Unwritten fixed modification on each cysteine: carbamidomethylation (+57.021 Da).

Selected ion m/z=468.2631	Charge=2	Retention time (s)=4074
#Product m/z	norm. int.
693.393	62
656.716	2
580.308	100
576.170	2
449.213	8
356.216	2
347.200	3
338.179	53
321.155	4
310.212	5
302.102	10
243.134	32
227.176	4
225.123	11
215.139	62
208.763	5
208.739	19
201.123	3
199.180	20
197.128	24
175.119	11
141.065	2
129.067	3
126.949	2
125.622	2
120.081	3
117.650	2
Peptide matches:
#1 ELIIEYR, probability 98%
Calculated monoisotopic mass: 934.5124 Da; Protein's organism: Liquorilactobacillus hordei; Observed mass: 934.512 Da
Assignments:
175.119  y1
199.180  internal LI-CO
215.139  a2
225.123  b2-H2O
227.176  internal LI
243.134  b2
321.155  y2-NH3
338.179  y2
347.200  y5++
356.216  b3
449.213  y3-H2O
580.308  y4
693.393  y5

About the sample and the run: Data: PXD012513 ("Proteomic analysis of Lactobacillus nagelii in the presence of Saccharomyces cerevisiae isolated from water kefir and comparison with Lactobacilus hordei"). Experimental condition: organism: Liquorilactobacillus hordei; strain: TMW 1.1822; material: whole culture cells; treatment: none (single culture); time: 10 hour; medium: water kefir medium. Proteins were cut into peptides with trypsin. Mass spectrometer Q Exactive HF, fragmentation HCD.